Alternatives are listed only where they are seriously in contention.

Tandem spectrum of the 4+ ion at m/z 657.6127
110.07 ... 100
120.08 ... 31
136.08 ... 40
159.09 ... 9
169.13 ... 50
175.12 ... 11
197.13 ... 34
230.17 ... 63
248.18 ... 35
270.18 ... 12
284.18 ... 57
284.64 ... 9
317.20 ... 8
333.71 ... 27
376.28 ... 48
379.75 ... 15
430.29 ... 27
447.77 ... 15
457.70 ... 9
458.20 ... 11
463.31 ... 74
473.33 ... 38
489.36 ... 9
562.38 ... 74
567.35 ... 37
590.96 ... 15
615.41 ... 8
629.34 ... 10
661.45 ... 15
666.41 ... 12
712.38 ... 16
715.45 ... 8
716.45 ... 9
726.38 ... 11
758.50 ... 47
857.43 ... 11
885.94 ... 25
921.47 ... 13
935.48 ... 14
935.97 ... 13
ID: (tmt)-SLHVLDTFDGHFDGVPVVSK(tmt)
Confidence: firm, 99%
Modifications: a TMT 6/10/11-plex tag on the N-terminus and a TMT 6/10/11-plex tag on K20
Formula: C115[13C]8H189N27[15N]2O34
From protein: Inter-alpha-trypsin inhibitor heavy chain 2 (ITIH2, A0AAA9RW75)
Stretches of unproven order: L5-D6, T7-D9, G10-H11, F12-D13
Annotated peaks:
110.07 imm(H)
562.38 y3
463.31 y2
230.17 intact tag
284.18 b3 2+
169.13 VP-CO internal
376.28 y1
758.50 y5
567.35 b3
197.13 VP internal
120.08 imm(F)
430.29 b2
333.71 b4 2+
885.94 b14 2+
590.96 b14 3+
447.77 b6 2+
661.45 y4
379.75 y5 2+
666.41 b4
857.43 b13 2+
726.38 b11 2+
629.34 b9 2+
317.20 b1

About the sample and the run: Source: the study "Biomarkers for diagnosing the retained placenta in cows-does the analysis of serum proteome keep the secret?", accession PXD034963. Source species: Bos taurus. The sample: material: serum; time: 12-24 h after calving; mixed groups: retained placenta and physiologic puerperium samples plus pooled internal standard. Digestion was done with trypsin. Instrument: Q Exactive.